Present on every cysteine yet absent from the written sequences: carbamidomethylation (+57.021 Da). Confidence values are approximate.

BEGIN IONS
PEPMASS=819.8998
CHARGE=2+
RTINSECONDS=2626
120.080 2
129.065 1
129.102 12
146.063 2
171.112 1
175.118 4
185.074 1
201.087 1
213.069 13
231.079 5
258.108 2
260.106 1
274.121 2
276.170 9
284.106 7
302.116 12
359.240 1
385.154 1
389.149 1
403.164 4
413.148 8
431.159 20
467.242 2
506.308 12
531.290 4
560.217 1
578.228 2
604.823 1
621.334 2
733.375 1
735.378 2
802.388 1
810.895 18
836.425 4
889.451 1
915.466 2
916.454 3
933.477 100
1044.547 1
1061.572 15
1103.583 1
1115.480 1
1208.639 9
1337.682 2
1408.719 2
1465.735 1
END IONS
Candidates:
* [+26.0157]-M[+15.9949]GAEFKPTNDFALR	0.90
Theoretical neutral mass: 1637.7872 Da; Precursor mass error: -1.3 ppm; Matched intensity: 92%; Cleavages seen: 12 of 13; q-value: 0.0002; Protein match: Hemin receptor (CTM53_00270, A0AAJ3VD80); Organism: Prevotella intermedia; Measured neutral mass: 1637.785 Da; Order taken from the database: A12-L13
Peaks accounted for: 175.118 is y1 +R, 359.240 is y3 +AL, 506.308 is y4 +F, 621.334 is y5 +D, 735.378 is y6 +N, 836.425 is y7 +T, 933.477 is y8 +P, 467.242 is y8^2+, 1061.572 is y9 +K, 531.290 is y9^2+, 1208.639 is y10 +F, 604.823 is y10^2+, 1337.682 is y11 +E, 1408.719 is y12 +A, 1465.735 is y13 +G, 733.375 is y13^2+, 231.079 is b2 +[+26.0157]-M[+15.9949]G, 302.116 is b3 +A, 431.159 is b4 +E, 578.228 is b5 +F, 915.466 is y8-H2O, 916.454 is y8-NH3, 1044.547 is y9-NH3, 213.069 is b2-H2O, 284.106 is b3-H2O, 413.148 is b4-H2O, 560.217 is b5-H2O, 1115.480 is b10-H2O, 146.063 is a1, 274.121 is a3, 403.164 is a4, 810.895 is parent-H2O^2+, 129.065 is GA internal, 201.087 is AE internal, 258.108 is GAE internal, 276.170 is FK internal, 120.080 is immonium F

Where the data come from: The sample was sourced from Prevotella intermedia ATCC 25611 = DSM 20706. Recorded for this sample: strain: ATCC 25611. For digestion, trypsin was used. The spectra were recorded on Orbitrap Fusion Lumos.